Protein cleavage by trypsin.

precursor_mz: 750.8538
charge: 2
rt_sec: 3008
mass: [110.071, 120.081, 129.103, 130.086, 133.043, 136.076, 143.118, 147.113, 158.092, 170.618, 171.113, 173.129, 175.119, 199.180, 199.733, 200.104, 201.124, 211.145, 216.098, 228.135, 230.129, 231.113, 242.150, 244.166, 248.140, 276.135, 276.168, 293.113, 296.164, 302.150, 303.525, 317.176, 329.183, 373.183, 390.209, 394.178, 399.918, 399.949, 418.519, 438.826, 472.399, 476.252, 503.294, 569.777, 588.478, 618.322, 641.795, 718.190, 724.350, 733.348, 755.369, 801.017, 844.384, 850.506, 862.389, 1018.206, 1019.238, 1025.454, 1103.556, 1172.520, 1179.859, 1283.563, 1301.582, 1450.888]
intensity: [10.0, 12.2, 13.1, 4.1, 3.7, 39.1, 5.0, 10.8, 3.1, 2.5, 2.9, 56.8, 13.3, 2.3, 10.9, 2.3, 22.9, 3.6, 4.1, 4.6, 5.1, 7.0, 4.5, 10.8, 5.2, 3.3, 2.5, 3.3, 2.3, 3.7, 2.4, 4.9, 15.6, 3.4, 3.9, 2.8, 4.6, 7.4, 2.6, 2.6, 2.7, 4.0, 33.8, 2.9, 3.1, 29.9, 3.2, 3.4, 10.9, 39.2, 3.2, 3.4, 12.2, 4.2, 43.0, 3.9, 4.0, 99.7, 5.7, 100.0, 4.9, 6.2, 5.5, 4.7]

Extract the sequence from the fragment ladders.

At charge 2+, a precursor m/z of 750.8538 gives a neutral mass of 1499.693 Da.

Series: y; read from: C-terminus; start: water plus a proton (19.018):
y1 175.119: +156.101 = R
y2 276.168: +101.049 = T
y3 390.209: +114.041 = N
y4 503.294: +113.085 = L/I
y5 618.322: +115.028 = D
y6 733.348: +115.026 = D
y7 862.389: +129.041 = E
y8 1025.454: +163.065 = Y
y9 1172.520: +147.066 = F
From the last y ion up to MH+: 328.18 = a gap of unknown composition

b series, N-terminal end first, starting from the mass of a proton (1.007):
b2 201.124: +200.117 = perhaps L/I + S, or T + V (order unknown)
b3 329.183: +128.059 = Q
b4 476.252: +147.069 = F

That gives [200.117]QFYEDDLNTR; these steps do not settle the rest. Each L may be isoleucine.

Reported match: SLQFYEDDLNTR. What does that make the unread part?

200.117 = SL (calculated 200.116)
Total: 1499.689 Da calculated, 1499.693 Da from the precursor.

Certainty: very strong, 99%
Matched peaks:
y9 1172.52
y8 1025.45
a2 173.13
y7 862.39
y6 733.35
Imm-Y 136.08
y4 503.29
y5 618.32
b2 201.12
b3 329.18
y1 175.12
Imm-F 120.08
y7-H2O 844.38
y10-NH3 1283.56
internal QF-CO 248.14
internal LN 228.14
internal LQ 242.15
internal NT 216.10
b4 476.25
y3 390.21
y3-NH3 373.18
internal QF 276.14
internal YE 293.11
y10-H2O++ 641.80
y1-NH3 158.09
y2 276.17